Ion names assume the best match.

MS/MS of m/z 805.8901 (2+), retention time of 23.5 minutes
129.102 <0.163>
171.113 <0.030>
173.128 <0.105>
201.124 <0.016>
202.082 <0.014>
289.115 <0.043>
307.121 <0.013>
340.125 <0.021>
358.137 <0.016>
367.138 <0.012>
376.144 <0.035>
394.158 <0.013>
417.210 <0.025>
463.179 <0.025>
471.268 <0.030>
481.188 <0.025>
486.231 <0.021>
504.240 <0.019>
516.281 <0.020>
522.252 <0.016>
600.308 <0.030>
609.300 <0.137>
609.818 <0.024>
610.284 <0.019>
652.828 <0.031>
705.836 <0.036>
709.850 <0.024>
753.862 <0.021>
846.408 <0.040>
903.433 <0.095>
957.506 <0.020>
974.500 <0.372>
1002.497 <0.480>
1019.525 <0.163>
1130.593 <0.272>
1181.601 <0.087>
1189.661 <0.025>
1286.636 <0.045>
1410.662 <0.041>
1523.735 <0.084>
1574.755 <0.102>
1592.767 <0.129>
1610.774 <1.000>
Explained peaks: 173.13 a2+; 201.12 b2+; 202.08 SGG internal; 289.12 y4-H2O+; 307.12 y4+; 376.14 y5-H2O+; 394.16 y5+; 463.18 y6-H2O+; 471.27 b5+; 481.19 y6+; 600.31 b14-H2O++; 652.83 b15++; 705.84 y17++; 709.85 b17++; 753.86 y18-NH3++; 846.41 b10+; 903.43 b11+; 974.50 a12+; 1002.50 b12+; 1130.59 b13+; 1286.64 b15-H2O+; 1410.66 y17+; 1523.74 y18+; 1610.77 prec+
Top hit: SIGGRGSSSGGVKSSGGSS
Reliability: firm
Next best: none
Modified residues: none | Molecular formula: C61H107N23O28 | Share of listed intensity explained: 73% | Bond coverage: 10 of 18 | Organism: Homo sapiens | Measured neutral mass: 1609.766 Da | Order not fixed by the main ion series: G3-R5, G6-G10

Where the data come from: The sample analysed here came from Homo sapiens. The sample: material: tooth enamel (archaeological remains). Which protease was used? None; the peptides were measured undigested. The data come from Q Exactive.